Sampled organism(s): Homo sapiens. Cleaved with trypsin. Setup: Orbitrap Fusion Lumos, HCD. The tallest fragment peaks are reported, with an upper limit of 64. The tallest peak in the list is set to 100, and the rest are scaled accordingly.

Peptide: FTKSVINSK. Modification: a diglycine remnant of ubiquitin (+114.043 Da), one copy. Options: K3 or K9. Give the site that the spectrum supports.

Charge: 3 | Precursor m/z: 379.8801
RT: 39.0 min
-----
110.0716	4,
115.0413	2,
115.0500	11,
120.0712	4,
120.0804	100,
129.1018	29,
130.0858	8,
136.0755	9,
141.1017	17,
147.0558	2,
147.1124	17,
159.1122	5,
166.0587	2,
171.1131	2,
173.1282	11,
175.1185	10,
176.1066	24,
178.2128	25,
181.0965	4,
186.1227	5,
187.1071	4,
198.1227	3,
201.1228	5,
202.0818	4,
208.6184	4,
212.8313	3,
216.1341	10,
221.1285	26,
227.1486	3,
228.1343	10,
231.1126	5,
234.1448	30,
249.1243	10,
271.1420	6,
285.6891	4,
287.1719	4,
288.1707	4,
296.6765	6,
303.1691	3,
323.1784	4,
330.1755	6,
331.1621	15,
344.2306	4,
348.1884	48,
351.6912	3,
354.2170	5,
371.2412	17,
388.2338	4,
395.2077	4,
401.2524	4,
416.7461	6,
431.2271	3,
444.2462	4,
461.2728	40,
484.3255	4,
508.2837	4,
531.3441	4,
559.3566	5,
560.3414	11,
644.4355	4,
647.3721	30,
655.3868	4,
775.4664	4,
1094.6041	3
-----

FTK[GG]SVINSK, modified at K3. y2 at 234.1448, y4 at 461.2728 and y6 at 647.3721: consistent with K3, not with K9.

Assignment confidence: very high, 99%
Fragment assignments:
| m/z | ion |
|---|---|
| 120.08 | F immonium |
| 129.10 | y1-H2O |
| 130.09 | y1-NH3 |
| 147.11 | y1 |
| 159.11 | int. SV-CO |
| 187.11 | int. SV |
| 202.08 | int. NS |
| 216.13 | y2-H2O |
| 221.13 | a2 |
| 228.13 | int. IN |
| 231.11 | b2-H2O |
| 234.14 | y2 |
| 249.12 | b2 |
| 330.18 | y3-H2O |
| 331.16 | y3-NH3 |
| 348.19 | y3 |
| 431.23 | int. TK[GG]S |
| 444.25 | y4-NH3 |
| 461.27 | y4 |
| 560.34 | y5 |
| 647.37 | y6 |